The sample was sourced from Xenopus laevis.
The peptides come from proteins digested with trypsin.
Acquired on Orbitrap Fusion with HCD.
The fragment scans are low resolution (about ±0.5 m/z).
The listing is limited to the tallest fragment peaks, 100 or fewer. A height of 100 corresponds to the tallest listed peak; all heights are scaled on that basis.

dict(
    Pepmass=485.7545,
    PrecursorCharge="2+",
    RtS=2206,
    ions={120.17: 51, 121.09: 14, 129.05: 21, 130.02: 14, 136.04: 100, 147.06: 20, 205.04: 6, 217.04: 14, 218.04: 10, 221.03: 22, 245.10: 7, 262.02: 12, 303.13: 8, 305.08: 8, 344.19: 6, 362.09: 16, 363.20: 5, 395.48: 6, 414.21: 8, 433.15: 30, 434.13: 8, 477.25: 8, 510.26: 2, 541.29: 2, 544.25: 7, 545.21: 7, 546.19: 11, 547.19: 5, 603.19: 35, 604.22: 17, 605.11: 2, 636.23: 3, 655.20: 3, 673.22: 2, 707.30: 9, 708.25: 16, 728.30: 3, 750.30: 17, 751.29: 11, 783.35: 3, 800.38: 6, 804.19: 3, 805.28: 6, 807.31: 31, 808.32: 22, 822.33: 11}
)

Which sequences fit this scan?
* YGFGIAGSAK: high, 99%

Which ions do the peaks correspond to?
[(120.17, "Imm-F"), (603.19, "y7"), (807.31, "y9"), (433.15, "y5"), (221.03, "b2"), (129.05, "y1-H2O"), (147.06, "y1"), (604.22, "y7 iso1"), (750.30, "y8"), (362.09, "y4"), (217.04, "y5++"), (546.19, "y6"), (218.04, "y2"), (434.13, "y5 iso1"), (305.08, "y3"), (344.19, "y4-H2O"), (363.20, "y4 iso1"), (547.19, "y6 iso1"), (510.26, "a5")]

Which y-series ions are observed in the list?
y1, y2, y3, y4, y5, y6, y7, y8 and y9.

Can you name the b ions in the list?
b2.

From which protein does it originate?
peptidylprolyl isomerase (fkbp4.S, Q6NUB8), residues 221 to 230 (shared; other genes: 1).

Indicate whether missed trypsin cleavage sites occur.
It has none.